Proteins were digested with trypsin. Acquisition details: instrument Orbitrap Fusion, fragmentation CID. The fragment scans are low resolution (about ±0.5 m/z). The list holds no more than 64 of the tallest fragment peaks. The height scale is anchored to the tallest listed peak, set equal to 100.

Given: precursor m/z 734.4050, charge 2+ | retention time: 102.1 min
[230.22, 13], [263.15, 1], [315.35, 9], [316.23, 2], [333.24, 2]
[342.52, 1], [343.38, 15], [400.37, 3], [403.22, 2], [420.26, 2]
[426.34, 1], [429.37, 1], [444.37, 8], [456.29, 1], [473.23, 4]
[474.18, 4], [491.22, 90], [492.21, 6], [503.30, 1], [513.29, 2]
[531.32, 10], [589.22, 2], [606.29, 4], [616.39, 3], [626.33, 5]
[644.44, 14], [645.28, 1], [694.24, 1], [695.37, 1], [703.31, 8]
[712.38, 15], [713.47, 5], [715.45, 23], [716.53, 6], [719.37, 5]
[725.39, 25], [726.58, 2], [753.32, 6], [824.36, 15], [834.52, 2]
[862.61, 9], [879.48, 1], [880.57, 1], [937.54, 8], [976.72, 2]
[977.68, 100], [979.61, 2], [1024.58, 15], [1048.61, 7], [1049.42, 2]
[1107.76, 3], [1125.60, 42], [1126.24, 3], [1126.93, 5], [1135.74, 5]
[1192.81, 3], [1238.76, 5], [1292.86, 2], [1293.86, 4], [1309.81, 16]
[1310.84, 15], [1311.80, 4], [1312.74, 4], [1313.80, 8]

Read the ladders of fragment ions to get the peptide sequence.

Precursor neutral mass is 1466.795 Da (m/z 734.4050, charge state 2+).

y series, C-terminal residue first, counted from water plus a proton (19.018):
y? 333.24: +314.22 = maybe Q + W; order not shown
y? 420.26: +87.02 = S
y? 491.22: +70.96 = A
y? 606.29: +115.07 = D
y? 753.32: +147.03 = F
y? 824.36: +71.04 = A
y? 937.54: +113.18 = L/I
y? 1024.58: +87.04 = S
y? 1125.60: +101.02 = T
Intact peptide (MH+) less the final y ion: 342.20 = L/I with the terminal +229.16

b series read N-terminus first; origin at a proton (1.007):
b1 343.38: +342.37 = L/I with the terminal +229.16
b2 444.37: +100.99 = T
b3 531.32: +86.95 = S
b4 644.44: +113.12 = L/I
b5 715.45: +71.01 = A
b6 862.61: +147.16 = F
b7 977.68: +115.07 = D
b8 1048.61: +70.93 = A
b9 1135.74: +87.13 = S
b10 1192.81: +57.07 = G
b11 1293.86: +101.05 = T
Step from the last b ion to MH+ less water: 155.93 = R

matched_peptide = [TMT6plex]-ITSLAFDASGTR; calculated_mass = 1466.793 Da. Caveat: nothing in these steps tells L from I.

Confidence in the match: 99%
Annotated peaks: 315.35 a(1), 333.24 y(3), 343.38 b(1), 420.26 y(4), 426.34 b(2)-H2O, 444.37 b(2), 473.23 y(5)-H2O, 491.22 y(5), 492.21 y(5) M+1, 531.32 b(3), 589.22 y(6)-NH3, 606.29 y(6), 616.39 a(4), 626.33 b(4)-H2O, 644.44 b(4), 645.28 b(4) M+1, 715.45 b(5), 716.53 b(5) M+1, 725.39 p-H2O 2+, 753.32 y(7), 824.36 y(8), 862.61 b(6), 937.54 y(9), 977.68 b(7), 1024.58 y(10), 1048.61 b(8), 1049.42 b(8) M+1, 1125.60 y(11), 1135.74 b(9), 1192.81 b(10), 1293.86 b(11)